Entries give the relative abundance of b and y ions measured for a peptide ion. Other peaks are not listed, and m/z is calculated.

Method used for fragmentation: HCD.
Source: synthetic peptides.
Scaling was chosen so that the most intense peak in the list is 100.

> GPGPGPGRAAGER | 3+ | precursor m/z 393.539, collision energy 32
155.081:18 "b2"
175.119:8 "y1"
212.103:7 "b3"
309.156:1 "b4"
358.694:1 "y7^2+"
407.220:11 "y8^2+"
432.220:1 "y4"
435.731:23 "y9^2+"
484.257:39 "y10^2+"
503.257:3 "y5"
512.768:100 "y11^2+"
561.294:2 "y12^2+"

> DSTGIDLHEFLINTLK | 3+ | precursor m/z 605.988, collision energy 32
147.113:18 "y1"
203.066:25 "b2"
260.197:11 "y2"
361.135:3 "b4"
361.245:9 "y3"
475.287:24 "y4"
557.816:38 "y9^2+"
614.358:27 "y10^2+"
671.872:41 "y11^2+"
701.456:16 "y6"
728.414:30 "y12^2+"
756.925:100 "y13^2+"
807.448:57 "y14^2+"
848.524:31 "y7"
977.567:36 "y8"
1114.625:22 "y9"
1227.710:3 "y10"

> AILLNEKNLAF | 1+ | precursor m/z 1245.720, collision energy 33
185.128:51 "b2"
237.123:5 "y2"
298.213:100 "b3"
411.297:18 "b4"
525.340:11 "b5"
592.345:23 "y5"
654.382:25 "b6"
721.388:6 "y6"
782.477:8 "b7"
835.431:4 "y7"
896.520:43 "b8"
1009.604:21 "b9"
1080.641:6 "b10"

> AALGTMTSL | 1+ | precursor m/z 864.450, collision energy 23
414.235:37 "b5"
545.275:78 "b6"
552.270:19 "y5"
609.291:28 "y6"
646.323:90 "b7"
722.375:64 "y7"
733.355:100 "b8"

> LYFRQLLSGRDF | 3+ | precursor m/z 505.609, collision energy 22
166.086:1 "y1"
277.155:12 "b2"
290.666:1 "b4^2+"
291.138:5 "y5^2+"
347.680:4 "y6^2+"
354.695:4 "b5^2+"
404.222:1 "y7^2+"
411.237:16 "b6^2+"
424.223:1 "b3"
437.214:1 "y3"
467.779:8 "b7^2+"
494.236:7 "y4"
511.295:2 "b8^2+"
546.301:5 "y9^2+"
580.324:1 "b4"
581.268:51 "y5"
617.856:1 "b10^2+"
619.836:100 "y10^2+"
675.370:1 "b11^2+"
694.352:13 "y6"
701.367:35 "y11^2+"
708.383:5 "b5"
807.436:1 "y7"
821.467:13 "b6"
934.551:2 "b7"